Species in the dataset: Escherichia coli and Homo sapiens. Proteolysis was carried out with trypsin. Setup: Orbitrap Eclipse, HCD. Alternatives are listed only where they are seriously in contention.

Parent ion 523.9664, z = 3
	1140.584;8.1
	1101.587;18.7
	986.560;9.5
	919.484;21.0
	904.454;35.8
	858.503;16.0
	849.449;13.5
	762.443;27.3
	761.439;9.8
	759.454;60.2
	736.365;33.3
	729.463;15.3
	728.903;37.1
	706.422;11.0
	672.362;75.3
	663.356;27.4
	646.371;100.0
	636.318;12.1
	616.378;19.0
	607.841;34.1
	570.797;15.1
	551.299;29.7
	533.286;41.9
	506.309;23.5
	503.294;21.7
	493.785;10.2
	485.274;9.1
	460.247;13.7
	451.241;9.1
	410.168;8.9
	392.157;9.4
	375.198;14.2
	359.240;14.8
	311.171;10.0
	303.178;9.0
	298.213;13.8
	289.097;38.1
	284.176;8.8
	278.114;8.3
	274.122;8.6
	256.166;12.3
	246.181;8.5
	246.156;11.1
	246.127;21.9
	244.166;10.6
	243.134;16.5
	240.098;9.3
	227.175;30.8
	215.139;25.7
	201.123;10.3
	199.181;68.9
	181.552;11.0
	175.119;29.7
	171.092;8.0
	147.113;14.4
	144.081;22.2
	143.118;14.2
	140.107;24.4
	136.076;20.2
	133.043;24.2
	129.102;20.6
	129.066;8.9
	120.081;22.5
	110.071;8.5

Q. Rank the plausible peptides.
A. ILELDQELIKAER [confident, 99%]

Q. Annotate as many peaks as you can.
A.
y1+	175.119
a2+	199.181
b2+	227.175
y3+	375.198
y8++	493.785
y4+	503.294
y9++	551.299
y10++	607.841
y5+	616.378
y11-H2O++	663.356
y11++	672.362
y12++	728.903
y6+	729.463
y7+	858.503
y8+	986.560
y9+	1101.587